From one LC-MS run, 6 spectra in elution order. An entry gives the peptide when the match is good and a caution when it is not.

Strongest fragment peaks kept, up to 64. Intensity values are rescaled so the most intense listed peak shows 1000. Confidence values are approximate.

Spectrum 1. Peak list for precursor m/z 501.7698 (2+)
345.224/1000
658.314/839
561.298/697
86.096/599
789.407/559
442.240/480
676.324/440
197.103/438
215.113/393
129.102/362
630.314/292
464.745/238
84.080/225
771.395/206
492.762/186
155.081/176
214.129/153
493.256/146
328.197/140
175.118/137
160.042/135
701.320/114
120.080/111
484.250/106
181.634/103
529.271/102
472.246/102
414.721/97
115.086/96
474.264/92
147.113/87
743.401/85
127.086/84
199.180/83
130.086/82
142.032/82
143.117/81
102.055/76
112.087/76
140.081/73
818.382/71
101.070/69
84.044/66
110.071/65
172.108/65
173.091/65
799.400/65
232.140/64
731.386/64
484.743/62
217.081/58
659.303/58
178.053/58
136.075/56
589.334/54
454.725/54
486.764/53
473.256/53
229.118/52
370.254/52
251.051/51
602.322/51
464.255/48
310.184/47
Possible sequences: no reliable match
Neutral mass: 1001.525 Da

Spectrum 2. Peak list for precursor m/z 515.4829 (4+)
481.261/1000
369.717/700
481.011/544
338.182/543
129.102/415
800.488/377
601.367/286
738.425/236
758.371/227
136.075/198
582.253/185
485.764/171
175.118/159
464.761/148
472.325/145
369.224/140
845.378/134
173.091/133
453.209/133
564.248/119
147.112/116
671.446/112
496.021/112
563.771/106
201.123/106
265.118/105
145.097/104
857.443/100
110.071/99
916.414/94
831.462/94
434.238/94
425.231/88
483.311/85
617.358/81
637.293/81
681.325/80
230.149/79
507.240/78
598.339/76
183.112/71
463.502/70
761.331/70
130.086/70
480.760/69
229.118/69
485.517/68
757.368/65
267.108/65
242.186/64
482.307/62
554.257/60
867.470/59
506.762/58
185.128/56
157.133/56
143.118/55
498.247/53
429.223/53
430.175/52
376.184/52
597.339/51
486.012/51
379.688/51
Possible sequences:
- LDSE[Carbamidomethyl]LKNMQDM[Oxidation]VEDYR (very low, 15%)
- [Carbamidomethyl]-LDSELKNMQDM[Oxidation]VEDYR (very low, 5%)
- [Carbamidomethyl]-LDSELKNM[Oxidation]QDMVEDYR (very low, 5%)
- LDSELK[Carbamidomethyl]NMQDM[Oxidation]VEDYR (very low, 5%)
Neutral mass: 2057.902 Da
Ion assignments (first sequence):
481.261/1000 (n/a)
369.717/700 (n/a)
481.011/544 (n/a)
338.182/543 (y2)
129.102/415 (n/a)
800.488/377 (n/a)
601.367/286 (n/a)
738.425/236 (n/a)
758.371/227 (n/a)
136.075/198 (imm. Y)
582.253/185 (y4)
485.764/171 (n/a)
175.118/159 (y1)
464.761/148 (n/a)
472.325/145 (n/a)
369.224/140 (n/a)
845.378/134 (n/a)
173.091/133 (n/a)
453.209/133 (y3)
564.248/119 (y4-H2O)
147.112/116 (n/a)
671.446/112 (n/a)
496.021/112 (n/a)
563.771/106 (n/a)
201.123/106 (a2)
265.118/105 (n/a)
145.097/104 (n/a)
857.443/100 (b7)
110.071/99 (n/a)
916.414/94 (n/a)
831.462/94 (n/a)
434.238/94 (n/a)
425.231/88 (n/a)
483.311/85 (n/a)
617.358/81 (n/a)
637.293/81 (n/a)
681.325/80 (y5)
230.149/79 (n/a)
507.240/78 (n/a)
598.339/76 (n/a)
183.112/71 (n/a)
463.502/70 (n/a)
761.331/70 (n/a)
130.086/70 (n/a)
480.760/69 (n/a)
229.118/69 (b2)
485.517/68 (n/a)
757.368/65 (n/a)
267.108/65 (n/a)
242.186/64 (n/a)
482.307/62 (n/a)
554.257/60 (n/a)
867.470/59 (n/a)
506.762/58 (n/a)
185.128/56 (n/a)
157.133/56 (n/a)
143.118/55 (n/a)
498.247/53 (n/a)
429.223/53 (b7²⁺)
430.175/52 (n/a)
376.184/52 (n/a)
597.339/51 (n/a)
486.012/51 (n/a)
379.688/51 (n/a)

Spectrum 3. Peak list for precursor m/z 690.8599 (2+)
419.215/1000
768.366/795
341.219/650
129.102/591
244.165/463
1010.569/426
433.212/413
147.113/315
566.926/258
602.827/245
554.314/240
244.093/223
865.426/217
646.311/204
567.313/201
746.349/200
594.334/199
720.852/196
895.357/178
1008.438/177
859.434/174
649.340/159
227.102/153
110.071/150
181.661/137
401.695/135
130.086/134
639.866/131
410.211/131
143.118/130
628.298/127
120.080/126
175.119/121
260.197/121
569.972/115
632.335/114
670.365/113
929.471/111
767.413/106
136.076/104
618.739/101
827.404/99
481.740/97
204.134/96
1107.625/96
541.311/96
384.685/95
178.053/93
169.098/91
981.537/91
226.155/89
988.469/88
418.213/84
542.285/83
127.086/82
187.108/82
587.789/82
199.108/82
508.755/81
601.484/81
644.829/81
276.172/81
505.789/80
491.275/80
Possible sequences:
- DGNLH[Carbamidomethyl]EGDIILK (very low, 15%)
- DGNLHE[Carbamidomethyl]GDIILK (very low, 10%)
- DGNLHEGD[Carbamidomethyl]IILK (very low, 10%)
Neutral mass: 1379.705 Da
Ion assignments (first sequence):
419.215/1000 (n/a)
768.366/795 (n/a)
341.219/650 (n/a)
129.102/591 (y1-H2O)
244.165/463 (n/a)
1010.569/426 (n/a)
433.212/413 (n/a)
147.113/315 (y1)
566.926/258 (n/a)
602.827/245 (n/a)
554.314/240 (n/a)
244.093/223 (n/a)
865.426/217 (n/a)
646.311/204 (n/a)
567.313/201 (n/a)
746.349/200 (n/a)
594.334/199 (n/a)
720.852/196 (n/a)
895.357/178 (b8)
1008.438/177 (b9)
859.434/174 (n/a)
649.340/159 (n/a)
227.102/153 (n/a)
110.071/150 (imm. H)
181.661/137 (n/a)
401.695/135 (n/a)
130.086/134 (y1-NH3)
639.866/131 (n/a)
410.211/131 (n/a)
143.118/130 (n/a)
628.298/127 (n/a)
120.080/126 (n/a)
175.119/121 (n/a)
260.197/121 (y2)
569.972/115 (n/a)
632.335/114 (n/a)
670.365/113 (n/a)
929.471/111 (n/a)
767.413/106 (n/a)
136.076/104 (n/a)
618.739/101 (n/a)
827.404/99 (n/a)
481.740/97 (n/a)
204.134/96 (n/a)
1107.625/96 (n/a)
541.311/96 (n/a)
384.685/95 (n/a)
178.053/93 (n/a)
169.098/91 (n/a)
981.537/91 (y8)
226.155/89 (n/a)
988.469/88 (n/a)
418.213/84 (n/a)
542.285/83 (n/a)
127.086/82 (n/a)
187.108/82 (n/a)
587.789/82 (n/a)
199.108/82 (n/a)
508.755/81 (n/a)
601.484/81 (n/a)
644.829/81 (n/a)
276.172/81 (n/a)
505.789/80 (n/a)
491.275/80 (y8²⁺)

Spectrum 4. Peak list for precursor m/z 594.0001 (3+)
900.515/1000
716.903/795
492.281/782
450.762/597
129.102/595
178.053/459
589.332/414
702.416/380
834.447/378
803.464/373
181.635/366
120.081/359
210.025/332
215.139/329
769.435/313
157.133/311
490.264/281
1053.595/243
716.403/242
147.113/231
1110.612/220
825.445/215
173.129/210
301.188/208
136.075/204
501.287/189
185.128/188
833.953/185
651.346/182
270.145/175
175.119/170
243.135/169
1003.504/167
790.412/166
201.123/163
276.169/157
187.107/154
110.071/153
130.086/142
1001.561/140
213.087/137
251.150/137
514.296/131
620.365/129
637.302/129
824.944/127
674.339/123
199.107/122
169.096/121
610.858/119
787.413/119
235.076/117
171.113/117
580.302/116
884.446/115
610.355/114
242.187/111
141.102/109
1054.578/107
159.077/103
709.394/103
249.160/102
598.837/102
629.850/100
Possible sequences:
- IEGELKGPE[Carbamidomethyl]LDLKGPK (very low, 15%)
- IEGELKGPELD[Carbamidomethyl]LKGPK (very low, 15%)
- IEGELKGPELDLK[Carbamidomethyl]GPK (very low, 5%)
Neutral mass: 1778.978 Da
Ion assignments (first sequence):
900.515/1000 (n/a)
716.903/795 (n/a)
492.281/782 (n/a)
450.762/597 (n/a)
129.102/595 (y1-H2O)
178.053/459 (n/a)
589.332/414 (n/a)
702.416/380 (n/a)
834.447/378 (n/a)
803.464/373 (n/a)
181.635/366 (n/a)
120.081/359 (n/a)
210.025/332 (n/a)
215.139/329 (a2)
769.435/313 (y14²⁺)
157.133/311 (n/a)
490.264/281 (n/a)
1053.595/243 (y9)
716.403/242 (n/a)
147.113/231 (y1)
1110.612/220 (y10)
825.445/215 (y15-NH3²⁺)
173.129/210 (n/a)
301.188/208 (y3)
136.075/204 (n/a)
501.287/189 (n/a)
185.128/188 (n/a)
833.953/185 (y15²⁺)
651.346/182 (n/a)
270.145/175 (n/a)
175.119/170 (n/a)
243.135/169 (b2)
1003.504/167 (n/a)
790.412/166 (n/a)
201.123/163 (n/a)
276.169/157 (n/a)
187.107/154 (n/a)
110.071/153 (n/a)
130.086/142 (y1-NH3)
1001.561/140 (n/a)
213.087/137 (n/a)
251.150/137 (n/a)
514.296/131 (n/a)
620.365/129 (n/a)
637.302/129 (n/a)
824.944/127 (y15-H2O²⁺)
674.339/123 (n/a)
199.107/122 (n/a)
169.096/121 (n/a)
610.858/119 (y11-H2O²⁺)
787.413/119 (n/a)
235.076/117 (n/a)
171.113/117 (n/a)
580.302/116 (n/a)
884.446/115 (n/a)
610.355/114 (n/a)
242.187/111 (n/a)
141.102/109 (n/a)
1054.578/107 (n/a)
159.077/103 (n/a)
709.394/103 (b7-H2O)
249.160/102 (n/a)
598.837/102 (n/a)
629.850/100 (n/a)

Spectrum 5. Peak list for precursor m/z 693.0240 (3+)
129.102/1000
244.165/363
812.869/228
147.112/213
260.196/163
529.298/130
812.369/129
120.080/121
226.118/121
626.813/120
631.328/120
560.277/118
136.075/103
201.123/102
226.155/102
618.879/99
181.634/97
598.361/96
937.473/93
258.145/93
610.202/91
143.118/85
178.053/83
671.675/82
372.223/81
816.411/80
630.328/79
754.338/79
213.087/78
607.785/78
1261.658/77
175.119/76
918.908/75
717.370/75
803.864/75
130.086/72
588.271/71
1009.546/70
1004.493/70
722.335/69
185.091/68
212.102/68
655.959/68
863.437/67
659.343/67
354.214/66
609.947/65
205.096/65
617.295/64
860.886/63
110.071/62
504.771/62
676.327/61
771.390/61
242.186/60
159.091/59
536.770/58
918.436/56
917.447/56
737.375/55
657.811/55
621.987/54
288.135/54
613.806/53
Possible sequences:
- GSKVDIDTPQVDVH[Carbamidomethyl]GPDLK (very low, 20%)
- GSKVDIDTPQVD[Carbamidomethyl]VHGPDLK (very low, 10%)
- GSKVDIDTPQVDVHGPD[Carbamidomethyl]LK (very low, 5%)
Neutral mass: 2076.050 Da
Ion assignments (first sequence):
129.102/1000 (y1-H2O)
244.165/363 (n/a)
812.869/228 (n/a)
147.112/213 (y1)
260.196/163 (y2)
529.298/130 (y5)
812.369/129 (n/a)
120.080/121 (n/a)
226.118/121 (n/a)
626.813/120 (n/a)
631.328/120 (y11²⁺)
560.277/118 (n/a)
136.075/103 (n/a)
201.123/102 (n/a)
226.155/102 (n/a)
618.879/99 (n/a)
181.634/97 (n/a)
598.361/96 (n/a)
937.473/93 (y8)
258.145/93 (n/a)
610.202/91 (n/a)
143.118/85 (n/a)
178.053/83 (n/a)
671.675/82 (n/a)
372.223/81 (b4)
816.411/80 (b8)
630.328/79 (n/a)
754.338/79 (n/a)
213.087/78 (n/a)
607.785/78 (n/a)
1261.658/77 (y11)
175.119/76 (n/a)
918.908/75 (n/a)
717.370/75 (n/a)
803.864/75 (n/a)
130.086/72 (y1-NH3)
588.271/71 (n/a)
1009.546/70 (n/a)
1004.493/70 (n/a)
722.335/69 (n/a)
185.091/68 (n/a)
212.102/68 (n/a)
655.959/68 (n/a)
863.437/67 (n/a)
659.343/67 (n/a)
354.214/66 (b4-H2O)
609.947/65 (n/a)
205.096/65 (n/a)
617.295/64 (n/a)
860.886/63 (n/a)
110.071/62 (imm. H)
504.771/62 (n/a)
676.327/61 (n/a)
771.390/61 (n/a)
242.186/60 (y2-H2O)
159.091/59 (n/a)
536.770/58 (n/a)
918.436/56 (n/a)
917.447/56 (n/a)
737.375/55 (n/a)
657.811/55 (n/a)
621.987/54 (n/a)
288.135/54 (n/a)
613.806/53 (n/a)

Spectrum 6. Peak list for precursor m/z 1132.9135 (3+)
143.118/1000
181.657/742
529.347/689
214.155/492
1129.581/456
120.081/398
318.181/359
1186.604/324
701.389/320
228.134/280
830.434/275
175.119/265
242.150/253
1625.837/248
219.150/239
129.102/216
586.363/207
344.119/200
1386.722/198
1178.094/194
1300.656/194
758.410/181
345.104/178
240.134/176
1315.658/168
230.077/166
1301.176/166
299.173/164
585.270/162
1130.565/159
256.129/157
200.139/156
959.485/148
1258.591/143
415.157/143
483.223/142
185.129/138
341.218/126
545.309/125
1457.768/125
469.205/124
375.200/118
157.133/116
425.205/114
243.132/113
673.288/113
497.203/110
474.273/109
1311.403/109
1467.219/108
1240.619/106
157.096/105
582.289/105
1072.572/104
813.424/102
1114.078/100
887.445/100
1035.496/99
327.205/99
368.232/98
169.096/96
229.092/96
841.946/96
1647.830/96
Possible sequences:
- LAGGNDVGIFVAGVLE[Carbamidomethyl]DSPAAKEGLEEGDQILR (very low, 10%)
- LAGGND[Carbamidomethyl]VGIFVAGVLEDSPAAKEGLEEGDQILR (very low, 10%)
- LAGGNDVGIFVAGVLED[Carbamidomethyl]SPAAKEGLEEGDQILR (very low, 10%)
- [Carbamidomethyl]-LAGGNDVGIFVAGVLEDSPAAKEGLEEGDQILR (very low, 5%)
Neutral mass: 3395.719 Da
Ion assignments (first sequence):
143.118/1000 (n/a)
181.657/742 (n/a)
529.347/689 (y4)
214.155/492 (a3)
1129.581/456 (y10)
120.081/398 (imm. F)
318.181/359 (GIF internal)
1186.604/324 (n/a)
701.389/320 (y6)
228.134/280 (VAG internal)
830.434/275 (y7)
175.119/265 (y1)
242.150/253 (b3)
1625.837/248 (y15)
219.150/239 (n/a)
129.102/216 (n/a)
586.363/207 (n/a)
344.119/200 (GGND internal)
1386.722/198 (y12)
1178.094/194 (n/a)
1300.656/194 (y24²⁺)
758.410/181 (n/a)
345.104/178 (n/a)
240.134/176 (PAA internal)
1315.658/168 (n/a)
230.077/166 (n/a)
1301.176/166 (n/a)
299.173/164 (b4)
585.270/162 (n/a)
1130.565/159 (n/a)
256.129/157 (SPA internal)
200.139/156 (n/a)
959.485/148 (y8)
1258.591/143 (n/a)
415.157/143 (n/a)
483.223/142 (n/a)
185.129/138 (b2)
341.218/126 (AGVL internal)
545.309/125 (n/a)
1457.768/125 (y13)
469.205/124 (n/a)
375.200/118 (FVAG internal)
157.133/116 (a2)
425.205/114 (n/a)
243.132/113 (n/a)
673.288/113 (n/a)
497.203/110 (n/a)
474.273/109 (n/a)
1311.403/109 (n/a)
1467.219/108 (n/a)
1240.619/106 (y11-H2O)
157.096/105 (n/a)
582.289/105 (n/a)
1072.572/104 (y9)
813.424/102 (y15²⁺)
1114.078/100 (n/a)
887.445/100 (n/a)
1035.496/99 (n/a)
327.205/99 (VAGV internal)
368.232/98 (PAAK internal)
169.096/96 (n/a)
229.092/96 (GGN internal)
841.946/96 (n/a)
1647.830/96 (n/a)

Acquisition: Species sampled: Mus musculus. For digestion, trypsin was used. Instrument used: Orbitrap Eclipse. Fragmentation used: HCD.